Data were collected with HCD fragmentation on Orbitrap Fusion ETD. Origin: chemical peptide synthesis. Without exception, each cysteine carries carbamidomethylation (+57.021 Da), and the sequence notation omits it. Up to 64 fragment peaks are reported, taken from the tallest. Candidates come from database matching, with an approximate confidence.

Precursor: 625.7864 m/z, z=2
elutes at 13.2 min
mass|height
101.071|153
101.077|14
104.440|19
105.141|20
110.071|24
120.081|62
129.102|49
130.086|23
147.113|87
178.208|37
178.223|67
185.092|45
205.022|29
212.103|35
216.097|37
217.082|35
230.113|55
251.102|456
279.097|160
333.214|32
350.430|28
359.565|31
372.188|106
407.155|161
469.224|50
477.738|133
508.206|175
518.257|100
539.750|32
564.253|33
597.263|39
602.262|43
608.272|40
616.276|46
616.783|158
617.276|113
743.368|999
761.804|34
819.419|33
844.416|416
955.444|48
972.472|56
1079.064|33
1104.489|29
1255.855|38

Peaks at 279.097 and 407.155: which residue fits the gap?
Measured gap 128.058 versus residue mass 128.059: a match to glutamine (Q).

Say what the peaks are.
147.113 [y1 +K]; 518.257 [y5]; 743.368 [y7 +PQ]; 372.188 [y7++]; 844.416 [y8 +T]; 972.472 [y9 +Q]; 279.097 [b2 +DY]; 407.155 [b3 +Q]; 508.206 [b4 +T]; 129.102 [y1-H2O]; 130.086 [y1-NH3]; 955.444 [y9-NH3]; 477.738 [y9-H2O++]; 251.102 [a2]; 616.783 [p-H2O++]; 617.276 [p-NH3++]; 212.103 [internal QT-H2O]; 230.113 [internal QT]; 597.263 [internal PQGENA]; 101.071 [Imm-Q]

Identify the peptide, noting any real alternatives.
DYQTPQGENAK
Confidence in the match: firm, 99%

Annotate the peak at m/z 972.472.
Identity of m/z 972.472: y9 - the last 9 residues (QTPQGENAK), charge 1+.

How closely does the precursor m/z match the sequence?
That is an error of +0.6 ppm, since the calculated m/z is 625.7860.

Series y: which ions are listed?
y1, y5, y7, y8 and y9.

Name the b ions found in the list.
b2, b3 and b4.